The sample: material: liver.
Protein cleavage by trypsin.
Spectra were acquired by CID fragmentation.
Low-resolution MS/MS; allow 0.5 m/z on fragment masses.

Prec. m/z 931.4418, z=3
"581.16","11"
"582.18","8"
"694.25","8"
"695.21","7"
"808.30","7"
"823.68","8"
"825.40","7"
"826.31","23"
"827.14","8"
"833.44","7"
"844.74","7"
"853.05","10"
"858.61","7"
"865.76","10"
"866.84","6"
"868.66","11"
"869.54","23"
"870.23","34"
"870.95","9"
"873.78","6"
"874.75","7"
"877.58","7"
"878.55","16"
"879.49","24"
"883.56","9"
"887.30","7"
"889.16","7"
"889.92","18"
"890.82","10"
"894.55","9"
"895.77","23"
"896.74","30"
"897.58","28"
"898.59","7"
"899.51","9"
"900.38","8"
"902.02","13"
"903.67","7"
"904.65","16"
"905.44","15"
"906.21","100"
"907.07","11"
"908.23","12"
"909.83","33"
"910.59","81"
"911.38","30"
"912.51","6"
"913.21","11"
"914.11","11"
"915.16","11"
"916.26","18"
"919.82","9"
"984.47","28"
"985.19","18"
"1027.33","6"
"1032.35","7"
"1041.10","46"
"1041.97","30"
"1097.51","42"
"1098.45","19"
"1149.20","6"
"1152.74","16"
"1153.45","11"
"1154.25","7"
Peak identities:
b(7)	825.40
b(14)++	868.66
y(13)++	870.23
y(15)++	984.47
y(16)++	1041.10
y(17)++	1097.51
Sequence: EIENLILNDPDFQH(+57.02)EDYNFLTR
Assignment confidence: 15%
Alternative assignments: EIENLILNDPDFQHED(+57.02)YNFLTR [10%]; EIENLILNDPD(+57.02)FQHEDYNFLTR [5%]
Localization is not certain.